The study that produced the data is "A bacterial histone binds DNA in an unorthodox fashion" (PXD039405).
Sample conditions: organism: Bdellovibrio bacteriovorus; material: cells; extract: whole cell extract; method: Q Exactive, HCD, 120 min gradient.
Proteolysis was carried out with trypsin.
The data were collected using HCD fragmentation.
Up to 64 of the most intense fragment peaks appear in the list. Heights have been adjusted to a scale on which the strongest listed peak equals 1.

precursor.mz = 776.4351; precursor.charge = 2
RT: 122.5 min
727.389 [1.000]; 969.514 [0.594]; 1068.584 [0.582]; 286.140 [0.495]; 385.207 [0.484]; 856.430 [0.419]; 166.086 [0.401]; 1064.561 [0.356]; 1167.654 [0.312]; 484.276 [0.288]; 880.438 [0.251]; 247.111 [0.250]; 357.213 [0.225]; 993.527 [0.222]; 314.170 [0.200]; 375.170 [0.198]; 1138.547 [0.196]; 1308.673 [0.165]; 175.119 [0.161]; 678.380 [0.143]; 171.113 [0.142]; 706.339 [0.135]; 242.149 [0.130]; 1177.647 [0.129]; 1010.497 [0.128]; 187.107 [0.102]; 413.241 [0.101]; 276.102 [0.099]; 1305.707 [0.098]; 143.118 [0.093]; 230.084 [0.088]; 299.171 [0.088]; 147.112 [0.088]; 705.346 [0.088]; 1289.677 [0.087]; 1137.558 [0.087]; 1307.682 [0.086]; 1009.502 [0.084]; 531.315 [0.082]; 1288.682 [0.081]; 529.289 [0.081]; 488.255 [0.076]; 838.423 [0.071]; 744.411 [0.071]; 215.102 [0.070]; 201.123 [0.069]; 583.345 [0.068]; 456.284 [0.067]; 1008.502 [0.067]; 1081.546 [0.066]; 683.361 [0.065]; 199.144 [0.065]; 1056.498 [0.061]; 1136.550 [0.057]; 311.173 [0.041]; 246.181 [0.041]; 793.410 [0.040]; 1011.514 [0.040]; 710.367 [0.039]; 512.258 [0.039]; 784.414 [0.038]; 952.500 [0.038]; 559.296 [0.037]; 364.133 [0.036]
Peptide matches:
  AVDVVVLEPTPAWR	0.90
Calculated monoisotopic mass: 1550.8457 Da
Precursor error: +6.4 ppm
Bonds covered: 9 of 13
Source protein: Putative exonuclease (Bd3140, Q6MIL5)
Precursor neutral mass: 1550.856 Da
Residues whose order the peaks leave open: A1-V2, P9-T10, P11-W13
Ion assignments: y_1 175.119, y_4 529.289, y_6 727.389, y_7 856.430, y_8 969.514, y_9 1068.584, y_10 1167.654, b_2 171.113, b_3 286.140, b_4 385.207, b_5 484.276, b_6 583.345, y_4-NH3 512.258, y_6-NH3 710.367, y_7-H2O 838.423, a_2 143.118, a_4 357.213, a_5 456.284, internal-VD-CO 187.107, internal-VV 199.144, internal-VD 215.102, internal-VDV 314.170, internal-VDVV 413.241